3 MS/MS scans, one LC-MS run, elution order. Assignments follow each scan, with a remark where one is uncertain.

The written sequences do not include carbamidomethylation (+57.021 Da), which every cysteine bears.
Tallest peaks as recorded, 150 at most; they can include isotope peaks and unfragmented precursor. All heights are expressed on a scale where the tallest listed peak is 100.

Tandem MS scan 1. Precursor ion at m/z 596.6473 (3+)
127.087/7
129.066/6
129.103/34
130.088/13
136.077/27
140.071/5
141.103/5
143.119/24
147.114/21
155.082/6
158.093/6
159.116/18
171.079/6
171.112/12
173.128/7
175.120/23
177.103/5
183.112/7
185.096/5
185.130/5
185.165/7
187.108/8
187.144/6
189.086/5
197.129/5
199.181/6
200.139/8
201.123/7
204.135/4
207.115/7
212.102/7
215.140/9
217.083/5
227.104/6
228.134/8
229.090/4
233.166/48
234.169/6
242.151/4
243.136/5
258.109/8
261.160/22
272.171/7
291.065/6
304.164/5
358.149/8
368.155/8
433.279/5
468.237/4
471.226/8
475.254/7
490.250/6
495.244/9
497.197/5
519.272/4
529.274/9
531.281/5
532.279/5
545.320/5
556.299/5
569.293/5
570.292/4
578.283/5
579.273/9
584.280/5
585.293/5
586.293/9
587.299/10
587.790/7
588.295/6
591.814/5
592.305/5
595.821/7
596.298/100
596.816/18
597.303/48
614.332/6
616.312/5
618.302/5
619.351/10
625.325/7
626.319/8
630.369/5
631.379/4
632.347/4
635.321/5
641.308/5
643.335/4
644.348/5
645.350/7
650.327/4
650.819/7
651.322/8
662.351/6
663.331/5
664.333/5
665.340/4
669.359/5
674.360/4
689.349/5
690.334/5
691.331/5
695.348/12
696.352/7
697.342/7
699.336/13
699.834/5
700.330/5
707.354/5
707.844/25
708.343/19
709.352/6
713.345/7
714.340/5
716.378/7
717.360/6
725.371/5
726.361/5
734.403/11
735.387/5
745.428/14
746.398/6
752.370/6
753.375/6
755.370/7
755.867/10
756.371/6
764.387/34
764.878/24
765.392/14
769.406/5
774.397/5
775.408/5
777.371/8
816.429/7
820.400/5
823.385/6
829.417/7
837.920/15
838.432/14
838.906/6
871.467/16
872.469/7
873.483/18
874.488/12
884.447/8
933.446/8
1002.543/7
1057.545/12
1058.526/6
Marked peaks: a2 at 233.166, y1-H2O at 129.103, y13^2 at 764.387, y12^2 at 707.844, b2 at 261.160, y1 at 147.114, y12^2 iso1 at 708.343, y8 at 871.467, y14^2 at 837.920, y12-NH3^2 at 699.336, y1-NH3 at 130.088, y9 at 1057.545, y7 at 734.403, y13-NH3^2 at 755.867, y9^2 at 529.274, y11^2 iso1 at 651.322, y8 iso1 at 872.469, y14-NH3^2 at 829.417, y11^2 at 650.819, y13-H2O^2 at 755.370, y13-NH3^2 iso1 at 756.371, a2 iso1 at 234.169, y10-NH3^2 at 585.293, y12-NH3^2 iso1 at 699.834, y4 at 433.279
Plausible peptides:
1. IFINNEWHDSVSGK[+14.0157]K (65%)
2. IFINNEWHD[+14.0157]SVSGKK (20%)
These differ only in where the modification sits.

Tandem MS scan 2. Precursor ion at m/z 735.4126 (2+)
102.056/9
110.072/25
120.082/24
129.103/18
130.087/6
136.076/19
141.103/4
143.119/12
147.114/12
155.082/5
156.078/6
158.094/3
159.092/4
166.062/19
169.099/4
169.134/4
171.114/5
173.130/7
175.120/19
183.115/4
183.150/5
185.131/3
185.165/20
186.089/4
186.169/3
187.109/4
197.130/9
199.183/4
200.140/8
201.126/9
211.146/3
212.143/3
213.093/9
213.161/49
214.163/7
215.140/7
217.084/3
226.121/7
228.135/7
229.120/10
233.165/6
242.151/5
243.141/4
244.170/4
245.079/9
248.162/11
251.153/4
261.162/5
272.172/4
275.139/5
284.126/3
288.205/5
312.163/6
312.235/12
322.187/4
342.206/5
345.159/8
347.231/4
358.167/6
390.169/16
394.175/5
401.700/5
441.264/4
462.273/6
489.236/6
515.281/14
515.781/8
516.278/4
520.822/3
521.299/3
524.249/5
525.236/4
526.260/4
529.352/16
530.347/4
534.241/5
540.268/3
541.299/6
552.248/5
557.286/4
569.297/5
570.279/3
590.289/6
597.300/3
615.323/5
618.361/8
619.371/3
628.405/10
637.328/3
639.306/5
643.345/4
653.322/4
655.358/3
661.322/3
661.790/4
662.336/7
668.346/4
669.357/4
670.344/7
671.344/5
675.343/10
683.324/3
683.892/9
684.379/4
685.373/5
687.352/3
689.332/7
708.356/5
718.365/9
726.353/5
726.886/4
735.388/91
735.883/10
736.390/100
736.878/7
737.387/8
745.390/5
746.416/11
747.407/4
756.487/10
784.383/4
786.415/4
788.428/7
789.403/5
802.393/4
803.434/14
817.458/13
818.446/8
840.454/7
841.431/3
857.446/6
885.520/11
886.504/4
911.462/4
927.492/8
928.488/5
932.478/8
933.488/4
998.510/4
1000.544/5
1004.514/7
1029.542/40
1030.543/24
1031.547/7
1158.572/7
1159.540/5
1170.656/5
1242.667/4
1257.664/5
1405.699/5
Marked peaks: none
Plausible peptides: no confident match

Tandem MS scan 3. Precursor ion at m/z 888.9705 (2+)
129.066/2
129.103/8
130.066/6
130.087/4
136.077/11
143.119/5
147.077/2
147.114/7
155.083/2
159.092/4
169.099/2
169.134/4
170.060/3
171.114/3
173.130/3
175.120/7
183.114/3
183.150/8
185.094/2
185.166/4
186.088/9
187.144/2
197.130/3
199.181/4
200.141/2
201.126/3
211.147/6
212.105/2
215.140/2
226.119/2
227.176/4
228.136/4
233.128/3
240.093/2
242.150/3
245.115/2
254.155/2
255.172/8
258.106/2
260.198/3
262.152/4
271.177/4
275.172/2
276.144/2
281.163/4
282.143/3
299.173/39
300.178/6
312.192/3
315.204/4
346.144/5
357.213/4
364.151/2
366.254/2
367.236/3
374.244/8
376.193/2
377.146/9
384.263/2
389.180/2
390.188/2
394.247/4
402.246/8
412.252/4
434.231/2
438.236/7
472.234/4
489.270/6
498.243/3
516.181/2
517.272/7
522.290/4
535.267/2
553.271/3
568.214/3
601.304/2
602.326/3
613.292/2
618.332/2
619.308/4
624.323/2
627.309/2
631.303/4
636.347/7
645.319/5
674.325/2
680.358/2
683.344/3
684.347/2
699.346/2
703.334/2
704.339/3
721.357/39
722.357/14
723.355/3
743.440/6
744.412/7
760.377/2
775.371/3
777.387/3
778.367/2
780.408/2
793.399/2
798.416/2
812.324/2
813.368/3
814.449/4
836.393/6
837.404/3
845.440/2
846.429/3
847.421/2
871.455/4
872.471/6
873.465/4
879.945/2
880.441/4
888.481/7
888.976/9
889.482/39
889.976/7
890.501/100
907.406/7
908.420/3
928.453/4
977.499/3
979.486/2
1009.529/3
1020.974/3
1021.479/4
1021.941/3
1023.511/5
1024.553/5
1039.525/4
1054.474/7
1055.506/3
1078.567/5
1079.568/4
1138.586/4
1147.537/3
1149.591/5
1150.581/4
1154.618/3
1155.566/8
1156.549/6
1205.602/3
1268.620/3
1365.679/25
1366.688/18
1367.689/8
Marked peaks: none
Plausible peptides: none found

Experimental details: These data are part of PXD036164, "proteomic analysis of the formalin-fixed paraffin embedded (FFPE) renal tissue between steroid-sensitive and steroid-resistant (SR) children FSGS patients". The sample was sourced from Homo sapiens. Experimental condition: material: kidney biopsy, formalin-fixed paraffin-embedded; clinical group: focal segmental glomerulosclerosis (children). Proteolysis: trypsin. The fragmentation method was HCD, and the measurements were made on Q Exactive HF.